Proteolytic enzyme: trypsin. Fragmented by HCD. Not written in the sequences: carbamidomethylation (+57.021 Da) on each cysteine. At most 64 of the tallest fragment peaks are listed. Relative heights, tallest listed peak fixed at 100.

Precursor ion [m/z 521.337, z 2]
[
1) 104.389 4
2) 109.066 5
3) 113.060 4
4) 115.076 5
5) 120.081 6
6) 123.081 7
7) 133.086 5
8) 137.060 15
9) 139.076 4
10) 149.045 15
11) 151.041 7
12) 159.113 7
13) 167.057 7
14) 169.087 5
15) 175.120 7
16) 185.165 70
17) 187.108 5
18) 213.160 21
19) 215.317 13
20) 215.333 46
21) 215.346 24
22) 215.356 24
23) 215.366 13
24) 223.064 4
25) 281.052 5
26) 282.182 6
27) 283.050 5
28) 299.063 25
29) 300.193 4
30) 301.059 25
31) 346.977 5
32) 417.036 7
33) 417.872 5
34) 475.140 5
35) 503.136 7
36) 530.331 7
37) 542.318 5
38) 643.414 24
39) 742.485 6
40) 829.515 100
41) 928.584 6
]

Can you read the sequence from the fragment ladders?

The precursor's neutral mass is 1040.659 Da, given m/z 521.337 and charge 2+.

y series, C-terminal end first, starting from the mass of water plus a proton (19.018):
y1 175.120: +156.102 = R
y? 530.331: +355.211 = an unassigned stretch
y? 643.414: +113.083 = L/I
y? 742.485: +99.071 = V
y? 829.515: +87.030 = S
y? 928.584: +99.069 = V
Beyond the last y ion, up to the whole peptide (MH+): 113.08 = L/I

b ladder as read from the N-terminus, with a proton (1.007) as the base:
b2 213.160: +212.153 = a gap that fits L/I + V (order open)
b3 300.193: +87.033 = S

These steps get as far as LVSVL[355.211 Da]R, leaving the gaps open. Any L could be I.

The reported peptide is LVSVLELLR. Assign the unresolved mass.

ELL accounts for the 355.211 gap (calc. 355.211).
The whole peptide comes to 1040.659 Da, against 1040.659 measured.

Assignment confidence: firm, 99%
Explained peaks:
  829.515 y7
  185.165 a2
  643.414 y5
  213.160 b2
  159.113 internal VS-28
  175.120 y1
  530.331 y4
  742.485 y6
  928.584 y8
  282.182 b3-18
  187.108 internal VS
  300.193 b3